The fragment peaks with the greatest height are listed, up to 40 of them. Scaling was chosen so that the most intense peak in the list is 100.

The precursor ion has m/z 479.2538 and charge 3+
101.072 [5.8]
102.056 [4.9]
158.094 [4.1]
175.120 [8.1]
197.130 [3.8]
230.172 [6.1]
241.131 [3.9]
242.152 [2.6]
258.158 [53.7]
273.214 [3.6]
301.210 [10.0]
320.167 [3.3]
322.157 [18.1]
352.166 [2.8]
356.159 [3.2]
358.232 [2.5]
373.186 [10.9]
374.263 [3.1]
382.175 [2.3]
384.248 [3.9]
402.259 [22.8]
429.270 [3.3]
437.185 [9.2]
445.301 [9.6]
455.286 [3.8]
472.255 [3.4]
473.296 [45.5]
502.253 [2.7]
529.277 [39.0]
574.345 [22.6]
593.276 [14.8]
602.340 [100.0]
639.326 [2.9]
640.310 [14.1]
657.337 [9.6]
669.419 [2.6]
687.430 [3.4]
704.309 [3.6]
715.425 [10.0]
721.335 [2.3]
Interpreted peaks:
| m/z | ion |
|---|---|
| 175.120 | y1 |
| 322.157 | y2 |
| 437.185 | y3 |
| 593.276 | y5 |
| 721.335 | y6 |
| 301.210 | b1 |
| 402.259 | b2 |
| 473.296 | b3 |
| 602.340 | b4 |
| 715.425 | b5 |
| 158.094 | y1-NH3 |
| 258.158 | y2-CH4SO |
| 373.186 | y3-CH4SO |
| 472.255 | y4-CH4SO |
| 529.277 | y5-CH4SO |
| 657.337 | y6-CH4SO |
| 704.309 | y6-NH3 |
| 352.166 | y6-H2O²⁺ |
| 384.248 | b2-H2O |
| 455.286 | b3-H2O |
| 273.214 | a1 |
| 374.263 | a2 |
| 445.301 | a3 |
| 574.345 | a4 |
| 687.430 | a5 |
| 242.152 | int(LQ) |
| 101.072 | imm Q |
| 102.056 | imm E |
| 230.172 | whole tag |
Best candidate: (+229.16)-ATAELQGVDM(+15.99)R
Conf.: 99%
Modified residues: a TMT 6/10/11-plex tag on the N-terminus and oxidation on M10; Mass error: +3.9 ppm; Matched intensity: 91%; Bond coverage: 9 of 10; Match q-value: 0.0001; Source protein: Translation initiation factor IF-2 (infB, Q24UI6); Location: 838-848; Organism: Desulfitobacterium hafniense; Precursor neutral mass: 1434.740 Da; Order taken from the database: G7-V8

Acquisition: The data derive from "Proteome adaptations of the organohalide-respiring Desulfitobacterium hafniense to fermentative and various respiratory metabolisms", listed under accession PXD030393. The sample under study is from Desulfitobacterium hafniense DCB-2. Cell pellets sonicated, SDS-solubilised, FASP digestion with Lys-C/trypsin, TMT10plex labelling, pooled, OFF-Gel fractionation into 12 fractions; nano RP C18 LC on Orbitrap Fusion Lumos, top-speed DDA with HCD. Sample details: strain: DCB-2; material: cells; extract: OFF-Gel peptide fraction; fraction: 01. The proteins were cleaved with trypsin. The measurements used Orbitrap Fusion Lumos as the mass spectrometer and HCD for fragmentation.